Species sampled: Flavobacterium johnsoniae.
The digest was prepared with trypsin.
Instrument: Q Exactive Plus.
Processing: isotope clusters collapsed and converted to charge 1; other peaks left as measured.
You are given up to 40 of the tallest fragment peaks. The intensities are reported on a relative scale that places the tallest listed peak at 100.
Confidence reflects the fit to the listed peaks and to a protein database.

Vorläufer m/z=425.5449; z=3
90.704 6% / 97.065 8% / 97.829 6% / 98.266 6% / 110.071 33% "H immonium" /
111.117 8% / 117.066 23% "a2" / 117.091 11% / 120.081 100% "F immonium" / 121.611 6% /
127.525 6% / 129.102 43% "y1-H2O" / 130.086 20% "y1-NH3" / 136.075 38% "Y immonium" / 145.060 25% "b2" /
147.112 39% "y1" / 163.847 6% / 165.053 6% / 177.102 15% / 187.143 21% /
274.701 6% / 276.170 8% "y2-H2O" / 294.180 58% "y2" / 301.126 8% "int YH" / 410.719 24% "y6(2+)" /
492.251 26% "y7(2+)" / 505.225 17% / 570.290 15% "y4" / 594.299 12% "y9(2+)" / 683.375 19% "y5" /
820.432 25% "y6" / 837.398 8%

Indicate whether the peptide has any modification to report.
Negative.

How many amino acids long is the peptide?
Residue count: 10.

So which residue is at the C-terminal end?
Lysine, i.e. K.

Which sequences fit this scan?
SGFYHLFEFK
Conf.: near certain
Not ruled out: none

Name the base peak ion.
The annotation at m/z 120.081 is F immonium, which stands for the immonium ion of phenylalanine.

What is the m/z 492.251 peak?
What appears at m/z 492.251 is y7(2+), namely the last 7 residues (YHLFEFK), charge 2+.

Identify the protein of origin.
Small ribosomal subunit protein bS6 (rpsF, A5FE77), residues 57 to 66.